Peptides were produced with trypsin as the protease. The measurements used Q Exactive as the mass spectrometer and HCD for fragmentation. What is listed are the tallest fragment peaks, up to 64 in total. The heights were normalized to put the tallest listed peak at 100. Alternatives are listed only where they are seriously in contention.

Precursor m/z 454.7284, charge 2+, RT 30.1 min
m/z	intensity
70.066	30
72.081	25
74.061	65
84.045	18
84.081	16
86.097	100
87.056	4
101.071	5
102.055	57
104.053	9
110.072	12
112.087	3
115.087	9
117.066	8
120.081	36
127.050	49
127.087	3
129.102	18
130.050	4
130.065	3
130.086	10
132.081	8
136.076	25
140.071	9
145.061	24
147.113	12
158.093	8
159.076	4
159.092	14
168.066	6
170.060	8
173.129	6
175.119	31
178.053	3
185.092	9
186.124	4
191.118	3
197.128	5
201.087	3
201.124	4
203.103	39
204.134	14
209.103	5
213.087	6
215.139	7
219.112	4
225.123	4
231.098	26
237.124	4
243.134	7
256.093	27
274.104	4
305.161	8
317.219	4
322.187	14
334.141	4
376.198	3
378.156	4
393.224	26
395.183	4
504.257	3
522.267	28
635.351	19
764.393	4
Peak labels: 86.10 immonium L/I, 74.06 immonium T, 102.06 immonium E, 120.08 immonium F, 175.12 y1, 522.27 y4, 256.09 b2-H2O, 393.22 y3, 145.06 b1, 635.35 y5, 84.05 immonium E-H2O, 322.19 y2, 305.16 y2-NH3, 117.07 a1, 158.09 y1-NH3, 274.10 b2, 764.39 y6, 504.26 y4-H2O, 112.09 immonium R-NH3, 376.20 y3-NH3
Proposed peptides: {"(carb)-TELEAFR": "90%"}
PTMs: carbamylation on the N-terminus
Calculated monoisotopic mass: 907.4399 Da
Error: +2.5 ppm
Intensity explained: 52%
Backbone bonds with an ion: 6 of 6
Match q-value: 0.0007
Observed mass: 907.442 Da
Order not fixed by the main ion series: none